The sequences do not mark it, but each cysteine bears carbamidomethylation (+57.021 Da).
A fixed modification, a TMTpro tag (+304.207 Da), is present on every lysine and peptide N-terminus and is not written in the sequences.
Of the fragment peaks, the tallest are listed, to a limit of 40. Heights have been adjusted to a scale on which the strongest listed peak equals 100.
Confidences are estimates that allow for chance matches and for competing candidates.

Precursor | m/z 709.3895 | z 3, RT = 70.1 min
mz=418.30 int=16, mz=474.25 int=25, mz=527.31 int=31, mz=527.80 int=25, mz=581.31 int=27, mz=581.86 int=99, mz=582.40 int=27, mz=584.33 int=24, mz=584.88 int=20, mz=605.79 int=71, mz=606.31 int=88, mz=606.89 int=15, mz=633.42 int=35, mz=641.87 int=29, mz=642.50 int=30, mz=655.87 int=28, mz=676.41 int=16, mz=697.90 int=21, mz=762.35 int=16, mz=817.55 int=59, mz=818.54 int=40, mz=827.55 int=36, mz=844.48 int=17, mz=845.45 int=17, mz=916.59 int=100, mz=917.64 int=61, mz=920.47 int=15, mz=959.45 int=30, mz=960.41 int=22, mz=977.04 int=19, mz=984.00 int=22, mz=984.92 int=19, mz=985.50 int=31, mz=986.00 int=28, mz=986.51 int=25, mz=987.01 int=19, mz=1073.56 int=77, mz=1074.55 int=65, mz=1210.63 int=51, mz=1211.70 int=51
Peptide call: LSQALVHNDQLEEGLR (near certain, 99%)
Mods: only the fixed ones | Formula: C85[13C]7H153N25[15N]2O30 | Share of listed intensity explained: 54% | Bond coverage: 10 of 15 | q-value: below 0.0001 | Species: Streptomyces formicae | Observed mass: 2125.147 Da | Order not shown by the fragments: S2-Q3, A4-L5, Q10-L11, E13-G14, L15-R16
What each peak is:
418.30: b1
474.25: y4
527.31: b7(2+)
584.33: b8(2+)
605.79: y10(2+)
633.42: b3
641.87: b9(2+)
762.35: b11(2+)
817.55: b5
818.54: b5 13C
844.48: y7
916.59: b6
917.64: b6 13C
920.47: b14(2+)
959.45: y8
960.41: y8 13C
1073.56: y9
1074.55: y9 13C
1210.63: y10

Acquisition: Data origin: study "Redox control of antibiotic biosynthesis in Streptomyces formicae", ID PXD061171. The analysed material came from Streptomyces formicae. Recorded for this sample: material: whole-cell biomass; medium: SFM agar; time: 5 days growth. The peptides result from digestion with trypsin. MS2 spectra: CID, acquired on Orbitrap Eclipse. MS2 resolution: low (0.5 m/z tolerance).